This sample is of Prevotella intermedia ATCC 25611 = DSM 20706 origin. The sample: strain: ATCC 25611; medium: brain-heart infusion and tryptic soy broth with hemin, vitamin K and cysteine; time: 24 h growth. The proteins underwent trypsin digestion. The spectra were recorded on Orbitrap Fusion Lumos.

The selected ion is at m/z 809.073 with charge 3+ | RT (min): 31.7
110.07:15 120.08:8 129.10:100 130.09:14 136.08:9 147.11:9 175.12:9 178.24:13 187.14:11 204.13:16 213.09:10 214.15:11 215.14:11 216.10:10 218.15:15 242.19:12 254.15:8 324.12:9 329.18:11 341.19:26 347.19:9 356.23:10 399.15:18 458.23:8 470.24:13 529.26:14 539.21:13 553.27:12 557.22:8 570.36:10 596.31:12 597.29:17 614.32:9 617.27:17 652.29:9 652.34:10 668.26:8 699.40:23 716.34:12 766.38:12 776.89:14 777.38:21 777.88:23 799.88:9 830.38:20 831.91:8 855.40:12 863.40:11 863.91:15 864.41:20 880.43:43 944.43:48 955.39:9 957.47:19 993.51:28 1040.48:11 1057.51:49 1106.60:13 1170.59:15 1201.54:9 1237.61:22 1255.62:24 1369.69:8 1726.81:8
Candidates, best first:
#1 LKNTIEPDADGTIINNVM(ox)EHGK, confident
Mods: oxidation on M18 | Intensity explained: 73% | Bonds covered: 14 of 21 | Observed mass: 2424.197 Da | Order not shown by the fragments: L1-K2, T4-I5, P7-T12
Assigned peaks:
147.11,y1
204.13,y2
341.19,y3
470.24,y4
617.27,y5
716.34,y6
830.38,y7
944.43,y8
1057.51,y9
529.26,y9^2
1170.59,y10
1726.81,y16
863.91,y16^2
242.19,b2
356.23,b3
570.36,b5
699.40,b6
1255.62,b12
129.10,y1-18
130.09,y1-17
553.27,y5-64
652.34,y6-64
766.38,y7-64
880.43,y8-64
993.51,y9-64
1040.48,y9-17
1106.60,y10-64
831.91,y16-64^2
855.40,y16-17^2
1237.61,b12-18
187.14,int TI-28
213.09,int PD
215.14,int TI
216.10,int NT
329.18,int NTI
399.15,int PDAD
458.23,int NTIE
557.22,int PDADGT
110.07,imm(H)
864.41,y16^2 M+1